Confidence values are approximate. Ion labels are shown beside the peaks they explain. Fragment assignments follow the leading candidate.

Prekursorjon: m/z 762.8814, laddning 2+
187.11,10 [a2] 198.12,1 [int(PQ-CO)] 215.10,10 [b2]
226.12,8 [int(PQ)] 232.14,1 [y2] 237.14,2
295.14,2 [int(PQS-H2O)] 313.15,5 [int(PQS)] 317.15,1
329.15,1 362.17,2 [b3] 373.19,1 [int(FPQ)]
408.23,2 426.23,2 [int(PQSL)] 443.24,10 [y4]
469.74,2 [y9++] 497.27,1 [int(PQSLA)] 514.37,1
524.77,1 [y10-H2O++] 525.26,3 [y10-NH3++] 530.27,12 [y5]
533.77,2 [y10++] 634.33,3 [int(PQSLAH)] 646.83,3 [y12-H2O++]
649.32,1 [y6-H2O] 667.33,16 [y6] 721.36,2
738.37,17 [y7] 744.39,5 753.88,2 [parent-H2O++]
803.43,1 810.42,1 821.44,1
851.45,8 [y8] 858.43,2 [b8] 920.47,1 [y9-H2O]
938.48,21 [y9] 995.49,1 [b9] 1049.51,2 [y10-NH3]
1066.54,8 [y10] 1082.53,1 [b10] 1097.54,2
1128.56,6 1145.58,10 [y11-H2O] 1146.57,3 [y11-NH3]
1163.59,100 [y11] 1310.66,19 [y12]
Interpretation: DVFPQSLAHSPNGR 99%
Elemental formula: C66H101N21O21; Theoretical neutral mass: 1523.7481 Da; Precursor error: +0.1 ppm; Intensity explained: 92%; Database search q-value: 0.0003; Neutral mass: 1523.748 Da; Peptide ends: one end was not made by the enzyme

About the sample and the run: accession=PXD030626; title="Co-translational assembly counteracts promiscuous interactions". The sample originates from Saccharomyces cerevisiae. Enzyme used for proteolysis: trypsin. For these measurements the instrument was Orbitrap Fusion Lumos. Charge deconvolution was applied to those fragments whose charge was readable.